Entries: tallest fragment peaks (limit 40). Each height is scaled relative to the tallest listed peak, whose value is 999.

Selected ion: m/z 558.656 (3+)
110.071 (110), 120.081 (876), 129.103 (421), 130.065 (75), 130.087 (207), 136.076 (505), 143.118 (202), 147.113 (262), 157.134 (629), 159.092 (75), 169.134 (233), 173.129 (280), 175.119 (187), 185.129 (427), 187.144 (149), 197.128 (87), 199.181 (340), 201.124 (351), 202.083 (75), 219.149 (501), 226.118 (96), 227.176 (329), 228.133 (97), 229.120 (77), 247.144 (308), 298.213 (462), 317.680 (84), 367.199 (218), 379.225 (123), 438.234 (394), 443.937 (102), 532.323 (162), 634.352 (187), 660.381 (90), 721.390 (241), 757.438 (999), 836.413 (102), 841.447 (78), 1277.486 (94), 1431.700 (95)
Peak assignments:
y1: 147.113
y3: 367.199
y4: 438.234
y6: 634.352
y6++: 317.680
y7: 721.390
y8: 836.413
b2: 185.129
b3: 298.213
y1-H2O: 129.103
y1-NH3: 130.087
a2: 157.134
internal SGG: 202.083
internal GGI: 228.133
imm. Y: 136.076
Candidates:
  ALLLLSGGIDSPVAGYK (99%)
Monoisotopic mass: 1672.9400 Da | Matched intensity: 42% | Order not shown by the fragments: A1-L2, L4-I9, P12-V13, G15-Y16

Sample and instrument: Experimental condition: material: cell pellet. The proteins were cleaved with trypsin. Tandem mass spectra were obtained on Q Exactive.